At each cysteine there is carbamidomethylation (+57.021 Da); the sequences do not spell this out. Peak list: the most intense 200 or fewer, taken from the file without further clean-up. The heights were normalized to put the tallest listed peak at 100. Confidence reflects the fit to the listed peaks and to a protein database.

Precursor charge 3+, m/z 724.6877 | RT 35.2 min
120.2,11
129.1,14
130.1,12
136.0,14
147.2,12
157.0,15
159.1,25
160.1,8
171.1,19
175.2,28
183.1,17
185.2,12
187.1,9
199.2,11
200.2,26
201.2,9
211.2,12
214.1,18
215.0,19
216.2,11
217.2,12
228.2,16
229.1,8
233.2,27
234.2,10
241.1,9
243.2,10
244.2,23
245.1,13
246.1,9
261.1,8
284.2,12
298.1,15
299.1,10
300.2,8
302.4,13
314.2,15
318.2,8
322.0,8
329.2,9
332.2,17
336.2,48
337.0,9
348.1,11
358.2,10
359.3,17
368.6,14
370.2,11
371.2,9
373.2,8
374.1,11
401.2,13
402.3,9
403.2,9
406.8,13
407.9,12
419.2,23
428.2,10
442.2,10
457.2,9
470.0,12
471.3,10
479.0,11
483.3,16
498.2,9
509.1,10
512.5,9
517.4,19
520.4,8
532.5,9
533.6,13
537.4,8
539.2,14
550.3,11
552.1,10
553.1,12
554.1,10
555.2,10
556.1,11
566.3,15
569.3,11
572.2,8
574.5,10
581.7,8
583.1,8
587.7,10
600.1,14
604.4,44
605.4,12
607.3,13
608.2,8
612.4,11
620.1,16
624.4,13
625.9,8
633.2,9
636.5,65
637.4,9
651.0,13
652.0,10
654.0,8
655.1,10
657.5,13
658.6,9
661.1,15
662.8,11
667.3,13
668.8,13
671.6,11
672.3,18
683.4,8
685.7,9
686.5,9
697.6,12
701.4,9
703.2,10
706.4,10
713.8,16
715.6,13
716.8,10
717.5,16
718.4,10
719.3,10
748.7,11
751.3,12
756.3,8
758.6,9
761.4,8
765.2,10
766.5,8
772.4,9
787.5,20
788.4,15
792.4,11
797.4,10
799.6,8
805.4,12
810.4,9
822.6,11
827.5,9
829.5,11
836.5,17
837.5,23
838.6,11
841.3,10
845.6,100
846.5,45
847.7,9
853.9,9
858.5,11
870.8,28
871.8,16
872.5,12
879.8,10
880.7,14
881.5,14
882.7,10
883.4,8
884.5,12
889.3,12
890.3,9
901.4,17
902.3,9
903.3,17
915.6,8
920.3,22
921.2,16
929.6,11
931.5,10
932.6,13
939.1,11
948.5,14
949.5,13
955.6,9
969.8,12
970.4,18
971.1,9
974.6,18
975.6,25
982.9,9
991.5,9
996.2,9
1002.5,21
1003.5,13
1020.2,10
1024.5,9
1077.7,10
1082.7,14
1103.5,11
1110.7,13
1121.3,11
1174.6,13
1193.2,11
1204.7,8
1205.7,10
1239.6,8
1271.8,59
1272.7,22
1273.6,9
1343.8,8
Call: MGFM[+15.9949]PYSAPAEEGAISTLKR, probable
PTMs: oxidation on M4 | Chemical formula: C95H150N24O30S2 | Calculated monoisotopic mass: 2171.0391 Da | Precursor mass error: +1.0 ppm | Explained intensity: 21% | Bond coverage: 11 of 19 | Organism: Arabidopsis thaliana | Measured neutral mass: 2171.041 Da | Order not shown by the fragments: M1-F3, P5-Y6, S7-A8, A10-E11, G13-A14, T17-K19
Explained peaks:
120.2,imm F
175.2,y1
318.2,b3-18
336.2,b3
483.3,b4
517.4,y4
604.4,y5
605.4,y5+i
636.5,y12(2+)
715.6,y14(2+)
717.5,y6
845.6,y8
846.5,y8+i
883.4,b8-18
901.4,b8
902.3,b8+i
974.6,y9
1174.6,y11
1271.8,y12
1272.7,y12+i

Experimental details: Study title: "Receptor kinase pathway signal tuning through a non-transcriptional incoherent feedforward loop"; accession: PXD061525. Derived from Arabidopsis thaliana. The study asks how CLE45 peptide signalling through the receptor kinase BAM3 regulates its downstream effector MAKR5 in Arabidopsis vascular development. MAKR5-GFP was immunoprecipitated from wild-type or bam3-2 backgrounds after mock or CLE45 treatment in three experiments (roots, seedlings, VISUAL-assay cotyledons). Interactors and MAKR5 phosphorylation were analysed by LC-MS/MS. Conditions of this sample: treatment: mock; material: seedlings; time: 2 h treatment; extract: anti-GFP immunoprecipitate, MAKR5 gel band 60-100 kDa. The sample was digested using trypsin. Instrument for these spectra: Orbitrap Fusion. The fragment scans are low resolution (about ±0.5 m/z).